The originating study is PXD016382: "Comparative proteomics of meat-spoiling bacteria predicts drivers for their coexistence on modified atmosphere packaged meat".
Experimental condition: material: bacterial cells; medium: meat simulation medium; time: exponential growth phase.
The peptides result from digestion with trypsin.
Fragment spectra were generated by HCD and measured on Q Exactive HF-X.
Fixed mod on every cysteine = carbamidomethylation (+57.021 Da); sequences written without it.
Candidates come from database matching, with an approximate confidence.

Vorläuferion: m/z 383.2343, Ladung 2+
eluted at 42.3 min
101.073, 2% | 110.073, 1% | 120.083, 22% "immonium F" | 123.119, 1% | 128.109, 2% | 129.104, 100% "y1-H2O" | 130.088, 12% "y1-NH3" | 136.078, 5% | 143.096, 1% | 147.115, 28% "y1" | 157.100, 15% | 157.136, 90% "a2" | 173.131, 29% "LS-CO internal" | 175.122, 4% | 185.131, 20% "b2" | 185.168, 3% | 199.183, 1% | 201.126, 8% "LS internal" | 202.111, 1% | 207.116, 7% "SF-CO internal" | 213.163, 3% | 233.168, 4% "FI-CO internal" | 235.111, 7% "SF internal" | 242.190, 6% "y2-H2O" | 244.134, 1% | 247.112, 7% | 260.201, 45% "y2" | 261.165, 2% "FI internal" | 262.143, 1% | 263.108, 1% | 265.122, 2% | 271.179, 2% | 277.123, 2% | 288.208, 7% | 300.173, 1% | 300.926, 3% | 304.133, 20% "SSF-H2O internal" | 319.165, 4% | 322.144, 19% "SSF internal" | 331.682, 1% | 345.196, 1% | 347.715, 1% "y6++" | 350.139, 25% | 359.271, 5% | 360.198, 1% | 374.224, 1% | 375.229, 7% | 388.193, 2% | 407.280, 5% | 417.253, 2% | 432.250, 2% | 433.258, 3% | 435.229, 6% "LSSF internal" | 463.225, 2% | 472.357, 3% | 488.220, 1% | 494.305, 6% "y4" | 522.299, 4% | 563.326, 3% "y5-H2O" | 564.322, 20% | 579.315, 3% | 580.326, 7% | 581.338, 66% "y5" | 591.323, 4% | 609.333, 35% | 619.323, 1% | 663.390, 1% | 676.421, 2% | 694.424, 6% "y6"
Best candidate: ALSSFIK [good, 95%]
Modified residues: none; Molecular formula: C36H60N8O10; Mass error: +14.1 ppm; Share of listed intensity explained: 70%; Backbone bonds with an ion: 5 of 6; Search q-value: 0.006; Neutral mass: 764.454 Da; Order not fixed by the main ion series: S4-F5